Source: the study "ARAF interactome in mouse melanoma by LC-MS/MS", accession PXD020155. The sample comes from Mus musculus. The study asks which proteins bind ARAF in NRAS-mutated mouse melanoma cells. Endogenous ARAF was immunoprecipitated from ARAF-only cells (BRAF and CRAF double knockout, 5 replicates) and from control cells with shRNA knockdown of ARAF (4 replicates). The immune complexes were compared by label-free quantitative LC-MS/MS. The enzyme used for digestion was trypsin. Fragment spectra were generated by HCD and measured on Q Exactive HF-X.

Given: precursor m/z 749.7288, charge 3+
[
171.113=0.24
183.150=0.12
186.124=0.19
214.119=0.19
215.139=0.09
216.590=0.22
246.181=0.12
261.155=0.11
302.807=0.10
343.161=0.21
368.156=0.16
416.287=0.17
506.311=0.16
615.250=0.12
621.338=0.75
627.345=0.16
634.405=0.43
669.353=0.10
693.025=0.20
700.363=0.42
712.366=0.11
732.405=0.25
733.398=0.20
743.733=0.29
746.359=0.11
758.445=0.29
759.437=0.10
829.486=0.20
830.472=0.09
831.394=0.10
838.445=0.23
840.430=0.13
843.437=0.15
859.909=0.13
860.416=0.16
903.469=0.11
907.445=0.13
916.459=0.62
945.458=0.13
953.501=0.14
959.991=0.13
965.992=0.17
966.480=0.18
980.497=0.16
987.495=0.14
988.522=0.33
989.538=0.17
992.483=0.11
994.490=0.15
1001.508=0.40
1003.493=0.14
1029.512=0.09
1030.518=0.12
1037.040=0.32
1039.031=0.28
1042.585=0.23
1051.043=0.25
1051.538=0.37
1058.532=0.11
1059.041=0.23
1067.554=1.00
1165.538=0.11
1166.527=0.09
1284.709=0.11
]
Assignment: IGTGSFGTVFRGRWHGDVAVK [0.90]
Modified residues: none
Formula: C102H155N31O27
Precursor error: -2.8 ppm
Explained intensity: 31%
Backbone bonds with an ion: 7 of 20
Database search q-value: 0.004
Taxon: Mus musculus
What each peak is: 171.113 [b(2)] | 246.181 [y(2)] | 343.161 [GDVA internal] | 416.287 [y(4)] | 743.733 [parent-H2O³⁺] | 907.445 [b(17)-H2O²⁺] | 916.459 [b(17)²⁺] | 959.991 [y(17)²⁺] | 965.992 [b(18)²⁺] | 988.522 [y(18)²⁺] | 1001.508 [b(19)²⁺] | 1030.518 [y(19)-NH3²⁺] | 1039.031 [y(19)²⁺] | 1051.043 [b(20)²⁺] | 1051.538 [b(20)²⁺ M+1] | 1058.532 [y(20)-H2O²⁺] | 1059.041 [y(20)-NH3²⁺]